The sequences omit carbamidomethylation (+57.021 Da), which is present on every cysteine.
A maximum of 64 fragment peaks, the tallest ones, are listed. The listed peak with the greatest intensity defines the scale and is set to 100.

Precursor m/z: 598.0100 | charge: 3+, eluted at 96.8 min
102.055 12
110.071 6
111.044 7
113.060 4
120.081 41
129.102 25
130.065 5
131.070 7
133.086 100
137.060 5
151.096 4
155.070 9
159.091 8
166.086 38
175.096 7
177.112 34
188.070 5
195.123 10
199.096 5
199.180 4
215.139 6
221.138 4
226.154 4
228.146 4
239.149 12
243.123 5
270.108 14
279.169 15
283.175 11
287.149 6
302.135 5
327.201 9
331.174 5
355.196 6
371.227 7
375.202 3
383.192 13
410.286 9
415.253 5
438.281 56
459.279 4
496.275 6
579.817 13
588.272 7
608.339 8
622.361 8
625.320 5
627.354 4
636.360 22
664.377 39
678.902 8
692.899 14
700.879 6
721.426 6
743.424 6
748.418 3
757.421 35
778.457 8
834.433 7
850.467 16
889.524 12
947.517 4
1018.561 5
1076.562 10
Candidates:
1. RAPIPEPKPGDLIEIF: strong
Modified residues: none; Monoisotopic mass: 1790.9931 Da; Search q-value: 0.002; Source protein: Phospholipase A and acyltransferase 3 (PLAAT3, P53816); Protein positions: 2-17; Protein's organism: Homo sapiens; Observed mass: 1791.008 Da; Residues the ladder does not order: R1-A2, P3-I4, P5-E6, P7-K8, P9-D11
Fragment ions:
imm E 102.06
imm F 120.08
y1 166.09
b2 228.15
PGD internal 270.11
y2 279.17
KPG internal 283.18
EPK internal 355.20
PGDL internal 383.19
a4 410.29
b4 438.28
PGDLI internal 496.28
b11++ 579.82
PKPGDL internal 608.34
PGDLIE internal 625.32
b12-H2O++ 627.35
b12++ 636.36
b6 664.38
b13++ 692.90
b7-H2O 743.42
b14-H2O++ 748.42
b14++ 757.42
b8 889.52

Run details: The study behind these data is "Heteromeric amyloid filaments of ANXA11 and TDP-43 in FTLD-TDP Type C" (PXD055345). The sample was sourced from Homo sapiens. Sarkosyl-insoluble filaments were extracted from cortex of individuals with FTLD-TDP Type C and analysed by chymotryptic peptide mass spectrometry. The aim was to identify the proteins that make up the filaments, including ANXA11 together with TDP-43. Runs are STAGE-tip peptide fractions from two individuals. Digest: chymotrypsin. Acquisition details: instrument Q Exactive Plus, fragmentation HCD.